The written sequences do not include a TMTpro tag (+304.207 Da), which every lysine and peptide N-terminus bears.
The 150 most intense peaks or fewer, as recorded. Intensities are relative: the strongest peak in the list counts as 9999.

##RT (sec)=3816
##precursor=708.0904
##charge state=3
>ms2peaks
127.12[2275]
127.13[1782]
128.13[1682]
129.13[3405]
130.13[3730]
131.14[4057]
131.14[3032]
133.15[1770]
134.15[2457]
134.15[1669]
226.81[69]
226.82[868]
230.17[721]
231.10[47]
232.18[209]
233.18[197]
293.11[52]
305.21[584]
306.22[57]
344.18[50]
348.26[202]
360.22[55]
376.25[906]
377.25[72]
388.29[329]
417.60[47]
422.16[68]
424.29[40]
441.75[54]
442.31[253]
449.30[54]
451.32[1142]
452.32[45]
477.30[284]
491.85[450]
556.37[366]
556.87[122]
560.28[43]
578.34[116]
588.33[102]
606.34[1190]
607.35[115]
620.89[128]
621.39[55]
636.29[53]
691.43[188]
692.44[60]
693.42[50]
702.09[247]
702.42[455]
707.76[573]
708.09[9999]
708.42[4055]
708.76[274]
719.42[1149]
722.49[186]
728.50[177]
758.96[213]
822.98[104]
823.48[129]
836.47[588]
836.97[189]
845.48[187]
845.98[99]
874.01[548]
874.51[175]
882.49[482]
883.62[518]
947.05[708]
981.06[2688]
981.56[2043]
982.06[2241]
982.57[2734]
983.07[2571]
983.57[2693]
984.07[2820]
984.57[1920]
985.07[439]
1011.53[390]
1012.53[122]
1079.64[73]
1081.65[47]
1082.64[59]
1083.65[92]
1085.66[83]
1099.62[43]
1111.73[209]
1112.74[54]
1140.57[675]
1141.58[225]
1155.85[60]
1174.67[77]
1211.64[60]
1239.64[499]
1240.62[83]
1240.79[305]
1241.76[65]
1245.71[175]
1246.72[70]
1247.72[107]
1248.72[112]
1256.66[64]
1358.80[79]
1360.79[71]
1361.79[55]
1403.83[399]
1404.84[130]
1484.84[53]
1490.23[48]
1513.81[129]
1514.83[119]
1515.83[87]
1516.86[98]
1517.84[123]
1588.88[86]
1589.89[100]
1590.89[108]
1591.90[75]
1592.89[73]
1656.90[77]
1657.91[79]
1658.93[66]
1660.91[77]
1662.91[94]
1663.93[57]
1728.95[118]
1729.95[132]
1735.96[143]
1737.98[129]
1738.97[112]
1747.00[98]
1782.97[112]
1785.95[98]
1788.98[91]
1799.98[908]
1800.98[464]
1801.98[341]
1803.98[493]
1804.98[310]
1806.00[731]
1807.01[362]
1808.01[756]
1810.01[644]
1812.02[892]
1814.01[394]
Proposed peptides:
- ATEIYEEVKK 99%
PTMs: only the fixed ones
Theoretical neutral mass: 2121.2503 Da
Mass error: -0.4 ppm
Cleavages seen: 9 of 9
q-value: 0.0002
Source protein: peptidylprolyl isomerase (ppiD, Q6MRQ5)
Measured neutral mass: 2121.249 Da
Residues whose order the peaks leave open: none
Peak identities:
* 127.12 = tag reporter
* 127.13 = tag reporter
* 128.13 = tag reporter
* 129.13 = tag reporter
* 130.13 = tag reporter
* 131.14 = tag reporter
* 131.14 = tag reporter
* 133.15 = tag reporter
* 134.15 = tag reporter
* 134.15 = tag reporter
* 231.10 = internal TE
* 293.11 = internal YE
* 305.21 = tag ion
* 306.22 = tag ion+i
* 344.18 = internal TEI
* 348.26 = a1
* 376.25 = b1
* 377.25 = b1+i
* 422.16 = internal YEE
* 442.31 = y2^2
* 449.30 = a2
* 451.32 = y1
* 452.32 = y1+i
* 477.30 = b2
* 491.85 = y3^2
* 556.37 = y4^2
* 556.87 = y4^2+i
* 578.34 = a3
* 588.33 = b3-H2O
* 606.34 = b3
* 607.35 = b3+i
* 620.89 = y5^2
* 621.39 = y5^2+i
* 691.43 = a4
* 693.42 = y6-H2O^2
* 702.09 = parent-H2O^3
* 702.42 = y6^2
* 708.09 = parent^3
* 708.42 = parent^3+i
* 708.76 = parent^3+2i
* 719.42 = b4
* 758.96 = y7^2
* 823.48 = y8^2
* 836.47 = b9^2
* 836.97 = b9^2+i
* 874.01 = y9^2
* 874.51 = y9^2+i
* 882.49 = b5
* 883.62 = y2
* 1011.53 = b6
* 1012.53 = b6+i
* 1111.73 = y4
* 1112.74 = y4+i
* 1140.57 = b7
* 1141.58 = b7+i
* 1211.64 = a8
* 1239.64 = b8
* 1403.83 = y6
* 1404.84 = y6+i
* 1747.00 = y9

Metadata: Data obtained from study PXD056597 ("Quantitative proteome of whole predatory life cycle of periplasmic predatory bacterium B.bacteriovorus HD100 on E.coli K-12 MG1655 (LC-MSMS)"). The origin of the sample is Bdellovibrio bacteriovorus HD100. Sample conditions: strain: HD100 and K-12 MG1655; material: cell pellet; genotype: wild type; medium: Ca/HEPES buffer. For digestion, trypsin was used. The instrument was Orbitrap Fusion Lumos.